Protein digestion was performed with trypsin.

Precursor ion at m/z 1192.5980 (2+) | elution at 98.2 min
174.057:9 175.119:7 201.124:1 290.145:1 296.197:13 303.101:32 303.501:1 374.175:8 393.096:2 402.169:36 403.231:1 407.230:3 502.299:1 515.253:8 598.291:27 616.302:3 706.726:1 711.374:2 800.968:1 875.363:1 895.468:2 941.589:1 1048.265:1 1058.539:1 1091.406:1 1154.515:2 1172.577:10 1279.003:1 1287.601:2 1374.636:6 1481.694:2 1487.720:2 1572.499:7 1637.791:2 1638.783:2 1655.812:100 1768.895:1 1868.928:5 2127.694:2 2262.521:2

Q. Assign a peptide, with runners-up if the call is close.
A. [Acetyl]-MEVITIPALSDNYMYVVIDR 0.99

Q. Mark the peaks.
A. 175.119: y1, 290.145: y2, 403.231: y3, 502.299: y4, 895.468: y7, 1058.539: y8, 1172.577: y9, 1287.601: y10, 1374.636: y11, 1487.720: y12, 1655.812: y14, 1768.895: y15, 174.057: b1, 303.101: b2, 402.169: b3, 515.253: b4, 616.302: b5, 1637.791: y14-H2O, 1638.783: y14-NH3, 598.291: b5-H2O, 711.374: b6-H2O, 374.175: a3, 201.124: int. LS

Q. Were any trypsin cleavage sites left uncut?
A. None were missed.

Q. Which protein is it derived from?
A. hydroxyacylglutathione hydrolase (G4VRK1), residues 1 to 20.